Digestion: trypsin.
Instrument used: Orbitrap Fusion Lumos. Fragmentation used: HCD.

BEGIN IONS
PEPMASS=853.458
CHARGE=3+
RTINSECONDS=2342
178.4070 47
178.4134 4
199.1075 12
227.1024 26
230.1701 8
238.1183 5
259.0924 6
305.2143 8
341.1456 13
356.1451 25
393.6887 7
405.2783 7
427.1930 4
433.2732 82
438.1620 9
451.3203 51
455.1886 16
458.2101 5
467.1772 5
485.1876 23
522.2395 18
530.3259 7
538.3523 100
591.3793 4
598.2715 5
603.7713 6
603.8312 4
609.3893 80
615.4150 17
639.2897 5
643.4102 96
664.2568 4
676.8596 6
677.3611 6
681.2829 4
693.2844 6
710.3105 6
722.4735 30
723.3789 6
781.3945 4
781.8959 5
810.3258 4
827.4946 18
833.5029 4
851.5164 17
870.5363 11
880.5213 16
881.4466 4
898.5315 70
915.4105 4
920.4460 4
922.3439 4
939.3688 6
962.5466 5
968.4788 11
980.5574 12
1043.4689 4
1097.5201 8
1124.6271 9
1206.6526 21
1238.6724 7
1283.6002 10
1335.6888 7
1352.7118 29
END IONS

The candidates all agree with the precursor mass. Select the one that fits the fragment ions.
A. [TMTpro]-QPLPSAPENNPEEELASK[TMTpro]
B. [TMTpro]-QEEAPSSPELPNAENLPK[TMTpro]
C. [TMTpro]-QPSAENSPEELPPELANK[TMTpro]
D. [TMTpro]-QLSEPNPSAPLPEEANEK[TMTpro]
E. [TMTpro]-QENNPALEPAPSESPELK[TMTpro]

Best fit: A
Matched b and y ion counts: 16 for A, 2 for B, 3 for C, 2 for D and 2 for E.

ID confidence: 0.99
Assigned peaks: y1 (451.3203); y2 (538.3523); y3 (609.3893); y4 (722.4735); y5 (851.5164); y6 (980.5574); y8 (1206.6526); y8++ (603.8312); b1 (433.2732); b2 (530.3259); b3 (643.4102); b5 (827.4946); b6 (898.5315); b8 (1124.6271); b9 (1238.6724); b10 (1352.7118); y3-H2O (591.3793); y5-H2O (833.5029); y6-H2O (962.5466); b6-H2O (880.5213); b10-NH3 (1335.6888); a1 (405.2783); a3 (615.4150); a6 (870.5363); int. PE-CO (199.1075); int. PE (227.1024); int. EE (259.0924); int. PEN (341.1456); int. PEE (356.1451); int. PENN (455.1886); int. PEEE (485.1876); int. PEEEL (598.2715); int. PENNPE (681.2829); tag ion (305.2143)